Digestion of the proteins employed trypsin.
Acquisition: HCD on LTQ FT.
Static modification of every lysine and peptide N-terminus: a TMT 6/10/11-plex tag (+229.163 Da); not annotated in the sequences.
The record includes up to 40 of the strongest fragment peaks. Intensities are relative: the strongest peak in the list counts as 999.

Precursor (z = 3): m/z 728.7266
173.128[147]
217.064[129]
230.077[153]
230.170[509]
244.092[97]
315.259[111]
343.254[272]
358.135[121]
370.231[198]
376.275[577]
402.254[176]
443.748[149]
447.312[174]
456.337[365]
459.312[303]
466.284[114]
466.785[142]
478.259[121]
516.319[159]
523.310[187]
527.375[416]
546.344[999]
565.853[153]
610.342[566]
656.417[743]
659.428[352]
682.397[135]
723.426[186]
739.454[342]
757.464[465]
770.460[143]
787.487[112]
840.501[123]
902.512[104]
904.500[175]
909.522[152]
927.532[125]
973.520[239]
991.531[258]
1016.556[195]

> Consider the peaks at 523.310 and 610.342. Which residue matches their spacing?
The gap equals 87.032 and corresponds to serine (S), which has a residue mass of 87.032.

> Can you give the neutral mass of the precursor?
Take the m/z, subtract 1.00728, multiply what remains by 3, and you get 2183.158 Da.

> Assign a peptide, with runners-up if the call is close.
ILAETM[+15.9949]SINDQLSM[+15.9949]K (prob. 0.99)

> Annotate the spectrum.
y(1) = 376.28, y(2) = 523.31, y(3) = 610.34, y(4) = 723.43, b(1) = 343.25, b(2) = 456.34, b(3) = 527.38, b(4) = 656.42, b(5) = 757.46, b(6) = 904.50, b(7) = 991.53, y(2)-CH4SO = 459.31, y(3)-CH4SO = 546.34, y(4)-CH4SO = 659.43, y(5)-CH4SO = 787.49, y(6)-CH4SO = 902.51, y(7)-CH4SO = 1016.56, b(5)-H2O = 739.45, b(6)-CH4SO = 840.50, b(7)-CH4SO = 927.53, b(7)-H2O = 973.52, a(1) = 315.26, ND internal = 230.08, DQ internal = 244.09, NDQ internal = 358.14, cleaved tag = 230.17